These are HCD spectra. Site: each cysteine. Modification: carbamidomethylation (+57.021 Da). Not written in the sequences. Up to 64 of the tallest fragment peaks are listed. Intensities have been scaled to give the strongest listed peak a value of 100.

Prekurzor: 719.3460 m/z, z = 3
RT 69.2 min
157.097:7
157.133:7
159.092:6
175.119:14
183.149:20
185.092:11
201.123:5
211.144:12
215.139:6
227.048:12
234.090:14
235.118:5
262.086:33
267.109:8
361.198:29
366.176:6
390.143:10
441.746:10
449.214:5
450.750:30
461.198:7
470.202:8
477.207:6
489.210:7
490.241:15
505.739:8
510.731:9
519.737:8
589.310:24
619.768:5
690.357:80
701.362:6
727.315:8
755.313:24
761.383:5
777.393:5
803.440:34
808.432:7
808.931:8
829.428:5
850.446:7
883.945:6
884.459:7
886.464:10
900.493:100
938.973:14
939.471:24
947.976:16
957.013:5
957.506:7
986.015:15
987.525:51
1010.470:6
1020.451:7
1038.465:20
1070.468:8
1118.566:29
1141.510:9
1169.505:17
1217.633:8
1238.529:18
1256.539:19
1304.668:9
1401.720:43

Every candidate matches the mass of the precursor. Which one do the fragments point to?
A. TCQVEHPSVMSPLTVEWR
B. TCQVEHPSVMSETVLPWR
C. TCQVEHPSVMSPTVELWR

(A)
For the b and y ions, the match counts are 25 for A, 21 for B and 22 for C.

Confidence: secure, 99%
Fragment ions:
y1 +R 175.119
y2 +W 361.198
y3 +E 490.241
y4 +V 589.310
y5 +T 690.357
y6 +L 803.440
y7 +P 900.493
y7^2 450.750
y8 +S 987.525
y9 +M 1118.566
y10 +V 1217.633
y11 +S 1304.668
y12 +P 1401.720
y12^2 701.362
y15^2 +VEH 883.945
y16^2 +Q 947.976
b2 +TC 262.086
b3 +Q 390.143
b4 +V 489.210
b6 +EH 755.313
b8^2 +PS 470.202
b9 +V 1038.465
b9^2 519.737
b10 +M 1169.505
b11 +S 1256.539
y7-18^2 441.746
y13-17^2 761.383
y16-18^2 938.973
y16-17^2 939.471
b8-18^2 461.198
b9-18 1020.451
b9-18^2 510.731
b11-18 1238.529
b11-18^2 619.768
a2 234.090
a6 727.315
a9 1010.470
a10 1141.510
int PS-28 157.097
int PL-28 183.149
int PS 185.092
int TV 201.123
int PL 211.144
int LT 215.139
int HP 235.118
int EH 267.109
int VEH 366.176
imm. W 159.092